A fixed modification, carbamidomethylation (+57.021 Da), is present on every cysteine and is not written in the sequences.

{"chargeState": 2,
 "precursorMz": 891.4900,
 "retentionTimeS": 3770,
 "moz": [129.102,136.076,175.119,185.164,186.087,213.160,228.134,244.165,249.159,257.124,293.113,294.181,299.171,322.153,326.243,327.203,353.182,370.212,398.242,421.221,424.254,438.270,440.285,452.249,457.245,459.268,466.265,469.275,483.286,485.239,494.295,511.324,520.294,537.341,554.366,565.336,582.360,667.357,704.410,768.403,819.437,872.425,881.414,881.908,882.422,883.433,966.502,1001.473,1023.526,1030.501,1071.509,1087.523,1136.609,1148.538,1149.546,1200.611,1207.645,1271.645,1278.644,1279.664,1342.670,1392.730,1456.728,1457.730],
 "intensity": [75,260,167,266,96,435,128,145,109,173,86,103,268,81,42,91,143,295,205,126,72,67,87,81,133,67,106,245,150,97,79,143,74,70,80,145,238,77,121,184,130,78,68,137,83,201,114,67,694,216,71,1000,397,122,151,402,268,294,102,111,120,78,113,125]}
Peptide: LVINAALGFDTFVVM[Oxidation]R
ID confidence: 0.90
PTMs: oxidation on M15
Calculated mass: 1780.9546 Da
Precursor error: +6.1 ppm
Backbone bonds with an ion: 14 of 15
Organism: Homo sapiens
Measured neutral mass: 1780.965 Da
Peaks accounted for:
- y1, 175.119
- y2, 322.153
- y3, 421.221
- y4, 520.294
- y5, 667.357
- y6, 768.403
- y7, 883.433
- y8, 1030.501
- y9, 1087.523
- y10, 1200.611
- y11, 1271.645
- y12, 1342.670
- y13, 1456.728
- b2, 213.160
- b3, 326.243
- b4, 440.285
- b5, 511.324
- b6, 582.360
- y6-CH4SO, 704.410
- y7-CH4SO, 819.437
- y8-CH4SO, 966.502
- y9-CH4SO, 1023.526
- y10-CH4SO, 1136.609
- y11-CH4SO, 1207.645
- y13-CH4SO, 1392.730
- b5-NH3, 494.295
- b6-NH3, 565.336
- a2, 185.164
- a6, 554.366
- NA internal, 186.087
- IN internal, 228.134
- NAA internal, 257.124
- INA internal, 299.171
- VIN internal, 327.203
- VINA internal, 398.242
- y13 isotope, 1457.730

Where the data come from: organism=Homo sapiens. Proteins were digested with trypsin. For these spectra the fragmentation method was HCD.